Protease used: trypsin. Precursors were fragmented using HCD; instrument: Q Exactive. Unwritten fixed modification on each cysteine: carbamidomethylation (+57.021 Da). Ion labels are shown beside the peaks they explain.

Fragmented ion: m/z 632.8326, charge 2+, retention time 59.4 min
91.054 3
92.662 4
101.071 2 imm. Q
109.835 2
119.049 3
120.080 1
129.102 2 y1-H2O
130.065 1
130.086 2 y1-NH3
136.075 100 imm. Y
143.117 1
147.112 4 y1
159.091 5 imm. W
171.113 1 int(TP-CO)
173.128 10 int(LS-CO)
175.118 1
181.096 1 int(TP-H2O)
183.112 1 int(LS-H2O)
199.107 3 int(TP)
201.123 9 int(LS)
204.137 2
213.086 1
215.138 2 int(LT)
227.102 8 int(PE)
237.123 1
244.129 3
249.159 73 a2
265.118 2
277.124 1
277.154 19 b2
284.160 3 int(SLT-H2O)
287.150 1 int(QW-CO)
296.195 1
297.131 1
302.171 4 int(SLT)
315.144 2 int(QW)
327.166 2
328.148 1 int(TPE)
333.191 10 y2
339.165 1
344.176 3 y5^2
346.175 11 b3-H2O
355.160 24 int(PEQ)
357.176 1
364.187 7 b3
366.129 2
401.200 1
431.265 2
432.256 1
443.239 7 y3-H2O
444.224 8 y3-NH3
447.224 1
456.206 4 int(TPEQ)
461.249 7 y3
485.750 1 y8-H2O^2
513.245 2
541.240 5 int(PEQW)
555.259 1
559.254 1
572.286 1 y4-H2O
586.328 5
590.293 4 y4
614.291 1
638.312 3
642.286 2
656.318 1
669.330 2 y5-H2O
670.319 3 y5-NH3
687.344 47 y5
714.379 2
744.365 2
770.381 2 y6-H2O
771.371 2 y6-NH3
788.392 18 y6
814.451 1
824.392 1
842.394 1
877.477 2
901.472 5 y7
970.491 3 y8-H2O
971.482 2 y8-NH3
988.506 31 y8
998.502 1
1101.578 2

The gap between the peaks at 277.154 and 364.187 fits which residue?
It works out to 87.033, which fits serine (S) (residue mass 87.032).

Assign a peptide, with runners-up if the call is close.
YLSLTPEQWK (confident)

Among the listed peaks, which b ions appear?
b2 and b3.

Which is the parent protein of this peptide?
Immunoglobulin lambda-1 light chain (P0DOX8), residues 181 to 190 (not unique: other genes encoding it, 6).

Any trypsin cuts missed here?
Count: 0.